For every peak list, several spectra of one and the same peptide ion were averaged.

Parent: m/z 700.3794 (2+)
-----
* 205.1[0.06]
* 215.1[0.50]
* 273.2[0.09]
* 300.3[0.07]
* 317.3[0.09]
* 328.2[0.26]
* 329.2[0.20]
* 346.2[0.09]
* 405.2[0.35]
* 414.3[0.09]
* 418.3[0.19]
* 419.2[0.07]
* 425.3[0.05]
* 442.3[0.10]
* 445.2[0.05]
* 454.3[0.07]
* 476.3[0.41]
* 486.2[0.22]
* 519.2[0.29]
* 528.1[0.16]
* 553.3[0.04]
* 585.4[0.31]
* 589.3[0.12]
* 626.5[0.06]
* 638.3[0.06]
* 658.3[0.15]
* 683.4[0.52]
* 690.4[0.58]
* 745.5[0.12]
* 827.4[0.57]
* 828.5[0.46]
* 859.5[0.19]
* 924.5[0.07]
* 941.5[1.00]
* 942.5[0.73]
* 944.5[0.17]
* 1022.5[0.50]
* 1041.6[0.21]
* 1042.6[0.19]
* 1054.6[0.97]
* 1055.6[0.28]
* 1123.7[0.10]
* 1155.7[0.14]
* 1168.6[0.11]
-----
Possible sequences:
1) MTILNHTLGFPR, 0.99
Molecular formula: C63H102N18O16S | Monoisotopic mass: 1398.7442 Da | Matched intensity: 54% | Taxon: Escherichia coli
Fragment ions:
y8	941.5
y9	1054.6
y8 13C	942.5
y6	690.4
y7	827.4
b2-H2O	215.1
y4	476.3
y9 13C	1055.6
b3-H2O	328.2
y9^2	528.1
y5	589.3
b4-NH3	442.3
y7^2	414.3
b3	346.2
y3	419.2
a2	205.1

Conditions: Sampled organism(s): Escherichia coli. Precursor fragmentation: HCD. MS2 resolution: low (0.5 m/z tolerance).